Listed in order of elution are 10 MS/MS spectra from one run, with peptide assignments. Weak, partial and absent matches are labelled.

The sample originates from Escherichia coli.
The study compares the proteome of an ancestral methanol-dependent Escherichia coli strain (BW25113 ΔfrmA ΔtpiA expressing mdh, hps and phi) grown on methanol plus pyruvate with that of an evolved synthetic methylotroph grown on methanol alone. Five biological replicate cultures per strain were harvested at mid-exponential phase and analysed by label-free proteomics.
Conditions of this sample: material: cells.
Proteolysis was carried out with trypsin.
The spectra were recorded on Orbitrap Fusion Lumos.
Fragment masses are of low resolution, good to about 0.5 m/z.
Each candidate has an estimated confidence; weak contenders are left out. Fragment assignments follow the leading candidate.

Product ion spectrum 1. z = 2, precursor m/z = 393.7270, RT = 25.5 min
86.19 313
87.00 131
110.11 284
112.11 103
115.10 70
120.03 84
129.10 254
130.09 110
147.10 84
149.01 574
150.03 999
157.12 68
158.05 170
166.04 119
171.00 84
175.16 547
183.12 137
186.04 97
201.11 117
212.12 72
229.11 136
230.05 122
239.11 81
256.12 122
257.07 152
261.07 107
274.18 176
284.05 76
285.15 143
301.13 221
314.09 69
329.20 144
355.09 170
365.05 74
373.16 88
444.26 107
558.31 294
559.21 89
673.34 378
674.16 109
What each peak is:
| m/z | ion |
|---|---|
| 175.16 | y1 +R |
| 274.18 | y2 +V |
| 373.16 | y3 +V |
| 444.26 | y4 +A |
| 558.31 | y5 +N |
| 673.34 | y6 +D |
| 229.11 | b2 +ID |
| 157.12 | y1-H2O |
| 158.05 | y1-NH3 |
| 256.12 | y2-H2O |
| 212.12 | b2-NH3 |
| 201.11 | a2 |
| 559.21 | y5 iso1 |
| 674.16 | y6 iso1 |
Candidate: IDNAVVR
Confidence: probable, 95%
Close rivals: -
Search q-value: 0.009; Order not shown by the fragments: none

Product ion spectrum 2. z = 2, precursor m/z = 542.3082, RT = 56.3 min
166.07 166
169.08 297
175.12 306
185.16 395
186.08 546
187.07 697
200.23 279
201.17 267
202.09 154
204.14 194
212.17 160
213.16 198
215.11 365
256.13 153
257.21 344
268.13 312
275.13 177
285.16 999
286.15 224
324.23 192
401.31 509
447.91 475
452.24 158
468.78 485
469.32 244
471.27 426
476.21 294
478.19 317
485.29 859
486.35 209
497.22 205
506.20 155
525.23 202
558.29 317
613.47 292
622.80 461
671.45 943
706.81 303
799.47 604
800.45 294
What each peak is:
| m/z | ion |
|---|---|
| 204.14 | y2 +GK |
| 275.13 | y3 +A |
| 485.29 | y5 +PL |
| 613.47 | y6 +K |
| 799.47 | y7 +W |
| 468.78 | y8++ +H |
| 285.16 | b2 +FH |
| 471.27 | b3 +W |
| 186.08 | y2-H2O |
| 257.21 | a2 |
| 486.35 | y5 iso1 |
| 800.45 | y7 iso1 |
Candidate: FHWKPLAGK
Confidence: secure, 98%
Close rivals: -
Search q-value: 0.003; Order not shown by the fragments: P5-L6, G8-K9

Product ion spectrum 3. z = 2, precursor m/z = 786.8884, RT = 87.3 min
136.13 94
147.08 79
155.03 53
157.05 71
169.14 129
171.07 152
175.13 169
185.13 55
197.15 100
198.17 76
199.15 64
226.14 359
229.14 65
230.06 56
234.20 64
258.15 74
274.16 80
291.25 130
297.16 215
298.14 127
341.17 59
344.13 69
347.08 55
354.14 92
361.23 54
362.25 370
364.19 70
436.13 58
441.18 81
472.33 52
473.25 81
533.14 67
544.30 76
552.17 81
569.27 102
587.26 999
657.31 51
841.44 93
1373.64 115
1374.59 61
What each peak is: no ion series assigned
Candidate: no confident match

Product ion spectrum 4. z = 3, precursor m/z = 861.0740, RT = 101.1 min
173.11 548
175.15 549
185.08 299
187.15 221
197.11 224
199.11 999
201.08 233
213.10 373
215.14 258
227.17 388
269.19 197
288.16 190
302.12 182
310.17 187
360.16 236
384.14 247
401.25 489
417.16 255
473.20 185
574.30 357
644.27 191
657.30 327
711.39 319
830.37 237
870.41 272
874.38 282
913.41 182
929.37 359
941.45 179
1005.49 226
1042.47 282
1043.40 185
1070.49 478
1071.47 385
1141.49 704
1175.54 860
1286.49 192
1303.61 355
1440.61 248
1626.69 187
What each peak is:
| m/z | ion |
|---|---|
| 175.15 | y1 +R |
| 401.25 | y3 +PE |
| 201.08 | y3++ |
| 644.27 | y5 +NE |
| 830.37 | y6 +W |
| 929.37 | y7 +V |
| 1141.49 | y9 +PD |
| 657.30 | b5 |
| 870.41 | b7 +VN |
| 941.45 | b8 +A |
| 1070.49 | b9 +E |
| 1440.61 | b12 +LEQ |
| 384.14 | y3-NH3 |
| 269.19 | b2-NH3 |
| 1042.47 | a9 |
| 913.41 | y15++ or a8 |
| 1071.47 | b9 iso1 |
Candidate: ERLEEVNAELEQPDVWNEPER
Confidence: secure, 99%
Close rivals: -
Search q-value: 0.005; Order not shown by the fragments: E1-E5, V6-N7, L10-Q12, P13-D14, N17-E18, P19-E20

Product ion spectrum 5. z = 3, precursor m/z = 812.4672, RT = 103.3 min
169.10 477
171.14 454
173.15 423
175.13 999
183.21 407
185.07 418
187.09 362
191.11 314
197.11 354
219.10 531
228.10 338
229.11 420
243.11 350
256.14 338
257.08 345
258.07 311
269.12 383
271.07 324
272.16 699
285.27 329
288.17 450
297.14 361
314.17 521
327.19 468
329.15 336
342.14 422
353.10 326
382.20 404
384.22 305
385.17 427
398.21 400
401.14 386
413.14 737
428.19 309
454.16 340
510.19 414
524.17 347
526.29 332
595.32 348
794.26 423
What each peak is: no ion series assigned
Candidate: unassigned

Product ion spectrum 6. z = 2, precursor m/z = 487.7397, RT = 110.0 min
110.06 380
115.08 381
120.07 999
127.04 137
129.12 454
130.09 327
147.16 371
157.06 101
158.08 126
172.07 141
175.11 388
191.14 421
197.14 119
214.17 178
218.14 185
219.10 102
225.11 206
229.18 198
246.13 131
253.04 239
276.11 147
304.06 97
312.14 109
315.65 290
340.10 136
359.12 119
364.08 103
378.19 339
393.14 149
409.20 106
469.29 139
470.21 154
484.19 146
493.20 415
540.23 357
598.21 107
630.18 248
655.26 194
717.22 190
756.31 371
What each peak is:
| m/z | ion |
|---|---|
| 175.11 | y1 +R |
| 246.13 | y2 +A |
| 393.14 | y3 +F |
| 540.23 | y4 +F |
| 655.26 | y5 +D |
| 756.31 | y6 +T |
| 219.10 | b2 +AF |
| 157.06 | y1-H2O |
| 158.08 | y1-NH3 |
| 229.18 | y2-NH3 |
| 191.14 | a2 |
| 120.07 | F immonium |
Candidate: AFTDFFAR
Confidence: secure, 98%
Close rivals: -
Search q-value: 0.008; Order not shown by the fragments: A1-F2

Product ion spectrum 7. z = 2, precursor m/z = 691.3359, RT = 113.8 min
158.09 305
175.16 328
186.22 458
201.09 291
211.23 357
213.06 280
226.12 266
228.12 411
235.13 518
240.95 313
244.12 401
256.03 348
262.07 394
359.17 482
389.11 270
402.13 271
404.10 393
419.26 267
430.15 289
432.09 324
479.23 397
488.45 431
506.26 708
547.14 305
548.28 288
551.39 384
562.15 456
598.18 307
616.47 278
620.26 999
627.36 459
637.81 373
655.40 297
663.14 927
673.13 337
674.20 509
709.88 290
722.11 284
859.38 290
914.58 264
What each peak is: no ion series assigned
Candidate: not identified

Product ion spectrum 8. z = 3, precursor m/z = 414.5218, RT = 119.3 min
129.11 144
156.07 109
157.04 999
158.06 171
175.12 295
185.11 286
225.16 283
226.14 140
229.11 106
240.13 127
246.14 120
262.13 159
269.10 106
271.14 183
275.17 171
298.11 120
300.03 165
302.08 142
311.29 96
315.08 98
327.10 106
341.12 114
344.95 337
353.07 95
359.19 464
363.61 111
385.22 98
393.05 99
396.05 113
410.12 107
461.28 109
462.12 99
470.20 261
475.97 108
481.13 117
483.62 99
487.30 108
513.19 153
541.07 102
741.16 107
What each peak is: no ion series assigned
Candidate: unidentified

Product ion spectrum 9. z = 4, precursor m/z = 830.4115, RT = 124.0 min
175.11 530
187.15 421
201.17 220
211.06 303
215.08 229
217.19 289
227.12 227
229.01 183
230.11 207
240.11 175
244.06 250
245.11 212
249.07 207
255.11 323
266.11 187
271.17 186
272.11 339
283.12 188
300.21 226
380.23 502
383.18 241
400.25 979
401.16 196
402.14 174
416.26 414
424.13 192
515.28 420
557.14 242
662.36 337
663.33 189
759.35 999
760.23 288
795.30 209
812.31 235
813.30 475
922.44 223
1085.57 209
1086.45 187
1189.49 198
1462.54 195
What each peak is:
| m/z | ion |
|---|---|
| 175.11 | y1 +R |
| 272.11 | y2 +P |
| 662.36 | y5 +FDK |
| 759.35 | y6 +P |
| 380.23 | y6++ |
| 922.44 | y7 +Y |
| 1085.57 | y8 +Y |
| 215.08 | b2 +LT |
| 255.11 | y2-NH3 |
| 187.15 | a2 |
| 383.18 | b4-NH3 or y3-NH3 |
| 400.25 | y3 or b4 |
| 515.28 | y4 or b5 |
| 663.33 | y5 iso1 |
| 760.23 | y6 iso1 |
Candidate: LTKGDAYVTSDVGQHQMFAALYYPFDKPR
Confidence: probable, 90%
Close rivals: -
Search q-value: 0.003; Order not shown by the fragments: L1-T2, K3-L21, F25-K27

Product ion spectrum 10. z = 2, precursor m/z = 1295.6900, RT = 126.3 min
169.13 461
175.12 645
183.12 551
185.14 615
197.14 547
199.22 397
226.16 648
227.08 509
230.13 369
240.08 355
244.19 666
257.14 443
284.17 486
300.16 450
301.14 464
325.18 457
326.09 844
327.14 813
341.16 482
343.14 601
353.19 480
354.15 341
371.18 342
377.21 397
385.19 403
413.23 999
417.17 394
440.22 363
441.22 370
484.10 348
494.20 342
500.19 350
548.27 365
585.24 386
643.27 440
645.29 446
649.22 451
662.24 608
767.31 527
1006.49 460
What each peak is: no ion series assigned
Candidate: no peptide assigned